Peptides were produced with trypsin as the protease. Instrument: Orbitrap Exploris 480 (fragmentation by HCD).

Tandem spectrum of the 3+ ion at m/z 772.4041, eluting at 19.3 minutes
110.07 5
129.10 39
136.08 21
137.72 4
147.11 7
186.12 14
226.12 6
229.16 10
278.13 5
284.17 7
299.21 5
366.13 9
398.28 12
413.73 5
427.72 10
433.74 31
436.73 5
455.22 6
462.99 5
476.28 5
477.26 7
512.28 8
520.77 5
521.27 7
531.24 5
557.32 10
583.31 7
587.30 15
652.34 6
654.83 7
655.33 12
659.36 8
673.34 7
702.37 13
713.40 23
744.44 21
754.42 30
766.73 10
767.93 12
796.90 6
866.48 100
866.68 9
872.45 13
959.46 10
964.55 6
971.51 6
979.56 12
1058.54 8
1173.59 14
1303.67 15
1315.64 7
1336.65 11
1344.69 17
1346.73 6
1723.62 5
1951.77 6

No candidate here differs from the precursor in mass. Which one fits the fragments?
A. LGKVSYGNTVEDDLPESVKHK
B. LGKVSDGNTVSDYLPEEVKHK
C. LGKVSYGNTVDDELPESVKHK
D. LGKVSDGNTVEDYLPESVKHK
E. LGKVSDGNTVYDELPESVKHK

B. Matches among the b and y ions: 5 for A, 16 for B, 5 for C, 9 for D and 9 for E.

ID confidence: 99%
Fragment matches:
110.07,imm. H
129.10,y1-H2O+
136.08,imm. Y
147.11,y1+
186.12,int(GK)
284.17,y2+
299.21,b3+
366.13,int(SDY)
398.28,b4+
427.72,b9-H2O++
433.74,y7++
436.73,b9++
455.22,int(PEEV)
477.26,b10-H2O++
520.77,b11-H2O++
521.27,b11-NH3++
583.31,b6-NH3+
587.30,b12++
766.73,precursor-NH3+++
866.48,y7+
872.45,b9+
959.46,y17++
971.51,b10+
979.56,y8+
1058.54,b11+
1173.59,b12+
1336.65,b13+
1344.69,y11+